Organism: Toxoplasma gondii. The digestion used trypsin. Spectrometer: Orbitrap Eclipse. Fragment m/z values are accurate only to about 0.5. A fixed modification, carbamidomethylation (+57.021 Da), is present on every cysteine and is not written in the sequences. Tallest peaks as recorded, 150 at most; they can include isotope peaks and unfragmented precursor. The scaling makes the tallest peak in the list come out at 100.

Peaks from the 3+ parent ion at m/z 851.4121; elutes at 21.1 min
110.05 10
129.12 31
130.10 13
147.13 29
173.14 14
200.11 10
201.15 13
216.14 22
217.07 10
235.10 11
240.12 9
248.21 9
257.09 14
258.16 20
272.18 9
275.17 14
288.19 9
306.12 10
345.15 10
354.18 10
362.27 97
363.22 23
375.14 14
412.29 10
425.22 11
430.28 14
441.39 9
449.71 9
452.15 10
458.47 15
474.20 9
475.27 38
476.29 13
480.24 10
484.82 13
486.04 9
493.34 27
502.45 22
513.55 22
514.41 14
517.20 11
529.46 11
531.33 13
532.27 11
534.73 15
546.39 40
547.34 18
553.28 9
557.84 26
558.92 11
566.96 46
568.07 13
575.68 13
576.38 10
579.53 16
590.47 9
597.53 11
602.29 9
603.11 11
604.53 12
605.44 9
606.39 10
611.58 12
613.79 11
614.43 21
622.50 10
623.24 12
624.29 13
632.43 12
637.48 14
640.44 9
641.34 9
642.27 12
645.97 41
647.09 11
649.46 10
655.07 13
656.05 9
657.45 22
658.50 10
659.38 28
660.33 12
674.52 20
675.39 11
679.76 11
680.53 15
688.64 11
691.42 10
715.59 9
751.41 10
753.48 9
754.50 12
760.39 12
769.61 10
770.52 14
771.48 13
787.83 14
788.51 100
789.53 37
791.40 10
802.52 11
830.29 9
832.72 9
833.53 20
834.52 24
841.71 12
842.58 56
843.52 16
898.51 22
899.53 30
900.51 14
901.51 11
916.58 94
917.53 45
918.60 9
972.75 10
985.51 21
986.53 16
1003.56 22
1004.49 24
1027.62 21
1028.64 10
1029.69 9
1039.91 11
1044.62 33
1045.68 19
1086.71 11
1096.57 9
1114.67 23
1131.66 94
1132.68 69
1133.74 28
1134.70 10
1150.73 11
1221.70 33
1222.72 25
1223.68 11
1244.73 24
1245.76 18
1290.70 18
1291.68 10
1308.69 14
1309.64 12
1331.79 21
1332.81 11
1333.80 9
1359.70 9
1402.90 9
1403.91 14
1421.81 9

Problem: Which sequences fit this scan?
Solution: KATETQEQSM[Oxidation]ASLSQQNQALSQK
Assignment confidence: 99%

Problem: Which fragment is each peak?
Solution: 147.13: y1, 275.17: y2, 362.27: y3, 475.27: y4, 546.39: y5, 674.52: y6, 788.51: y7, 916.58: y8, 1044.62: y9, 1131.66: y10, 1244.73: y11, 1331.79: y12, 430.28: b4, 531.33: b5, 659.38: b6, 1003.56: b9, 502.45: b9 2+, 1221.70: b11, 611.58: b11 2+, 1308.69: b12, 655.07: b12 2+, 1421.81: b13, 129.12: y1-H2O, 1027.62: y9-NH3, 1114.67: y10-NH3, 412.29: b4-H2O, 985.51: b9-H2O, 645.97: b12-H2O 2+, 657.45: y6-NH3 or y12-H2O 2+, 770.52: y7-H2O or b7-H2O, 898.51: b8-H2O or y8-H2O, 899.53: b8-NH3 or y8-NH3, 363.22: y3 13C, 476.29: y4 13C, 547.34: y5 13C, 660.33: b6 13C, 675.39: y6 13C, 789.53: y7 13C, 917.53: y8 13C, 1028.64: y9-NH3 13C, 1045.68: y9 13C, 1132.68: y10 13C, 1222.72: b11 13C, 1245.76: y11 13C, 1309.64: b12 13C, 1332.81: y12 13C